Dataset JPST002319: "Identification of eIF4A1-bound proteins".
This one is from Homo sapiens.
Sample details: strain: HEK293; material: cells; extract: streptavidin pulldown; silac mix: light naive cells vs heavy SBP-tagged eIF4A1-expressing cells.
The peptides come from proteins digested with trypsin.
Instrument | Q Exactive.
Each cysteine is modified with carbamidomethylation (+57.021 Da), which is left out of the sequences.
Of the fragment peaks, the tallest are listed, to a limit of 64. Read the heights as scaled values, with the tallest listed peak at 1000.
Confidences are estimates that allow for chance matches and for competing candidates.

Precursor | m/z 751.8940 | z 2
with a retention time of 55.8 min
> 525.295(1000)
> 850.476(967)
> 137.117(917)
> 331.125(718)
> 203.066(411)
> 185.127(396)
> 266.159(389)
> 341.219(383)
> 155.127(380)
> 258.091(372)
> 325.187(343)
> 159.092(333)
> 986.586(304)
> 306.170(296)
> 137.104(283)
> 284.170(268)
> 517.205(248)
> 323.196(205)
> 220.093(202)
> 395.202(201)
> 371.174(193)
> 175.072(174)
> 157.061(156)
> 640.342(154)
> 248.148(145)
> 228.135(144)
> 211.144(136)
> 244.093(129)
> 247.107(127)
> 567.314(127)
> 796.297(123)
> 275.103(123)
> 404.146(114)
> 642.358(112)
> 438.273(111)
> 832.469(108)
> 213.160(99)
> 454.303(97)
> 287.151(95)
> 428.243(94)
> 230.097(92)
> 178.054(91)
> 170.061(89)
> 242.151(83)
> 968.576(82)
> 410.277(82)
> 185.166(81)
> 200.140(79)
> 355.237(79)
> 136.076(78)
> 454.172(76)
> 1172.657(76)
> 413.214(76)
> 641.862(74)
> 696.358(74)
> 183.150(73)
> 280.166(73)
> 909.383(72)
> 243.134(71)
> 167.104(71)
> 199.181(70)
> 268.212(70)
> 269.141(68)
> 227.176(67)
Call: SDQWK[+8.0142]PLNLEEK[+8.0142] (0.99)
PTMs: a heavy SILAC label on K5 and a heavy SILAC label on K12
Molecular formula: C54[13C]12H103N13[15N]4O22
Theoretical neutral mass: 1501.7748 Da
Error: -0.9 ppm
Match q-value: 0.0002
Protein match: Eukaryotic translation initiation factor 4 gamma 1 (EIF4G1, Q04637)
Location: 598-609
Species: Homo sapiens
Residues the ladder does not order: S1-D2, P6-L7, N8-L9
Peak annotations: y(7) at 850.48; y(1)-H2O at 137.12; b(3) at 331.13; b(2) at 203.07; y(2)-H2O at 266.16; internal LNL at 341.22; y(1) at 155.13; internal PLN at 325.19; immonium W at 159.09; y(8) at 986.59; y(2) at 284.17; b(4) at 517.21; y(3)-H2O at 395.20; a(2) at 175.07; y(5) at 640.34; internal PLNLE at 567.31; y(10)-NH3^2 at 642.36; internal PLNL at 438.27; y(7)-H2O at 832.47; y(8)-H2O at 968.58; y(9) at 1172.66; y(3) at 413.21; y(10)-H2O^2 at 641.86; internal PLNLEE at 696.36